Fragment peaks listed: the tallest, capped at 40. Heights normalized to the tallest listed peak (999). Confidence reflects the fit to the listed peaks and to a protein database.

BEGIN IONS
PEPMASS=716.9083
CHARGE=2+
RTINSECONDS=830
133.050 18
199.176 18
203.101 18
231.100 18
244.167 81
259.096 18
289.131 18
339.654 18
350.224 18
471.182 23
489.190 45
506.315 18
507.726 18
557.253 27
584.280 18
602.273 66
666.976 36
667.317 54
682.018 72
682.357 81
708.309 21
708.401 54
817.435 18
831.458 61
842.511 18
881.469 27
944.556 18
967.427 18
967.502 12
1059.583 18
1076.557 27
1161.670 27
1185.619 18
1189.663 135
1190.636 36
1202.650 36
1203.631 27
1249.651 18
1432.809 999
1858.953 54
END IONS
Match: VLHRPEVMNLPK
Estimated probability: 90%
Modified residues: none | Calculated mass: 1431.8020 Da | Precursor error: +0.0 ppm | Cleavages seen: 4 of 11 | Residues the ladder does not order: V1-H3, P5-N9, P11-K12
Interpreted peaks: 244.167 y(2), 350.224 b(3), 506.315 b(4), 708.401 prec-NH3++, 1076.557 b(9), 1161.670 a(10), 1189.663 b(10), 1202.650 y(10)-H2O, 1203.631 y(10)-NH3, 1432.809 prec

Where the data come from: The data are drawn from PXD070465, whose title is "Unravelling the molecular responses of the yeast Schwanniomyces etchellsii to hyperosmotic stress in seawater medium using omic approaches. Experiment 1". Sample conditions: organism: Schwanniomyces etchellsii; strain: CECT 11406; material: yeast cells. enzyme=trypsin. Tandem mass spectra were obtained on TripleTOF 6600+.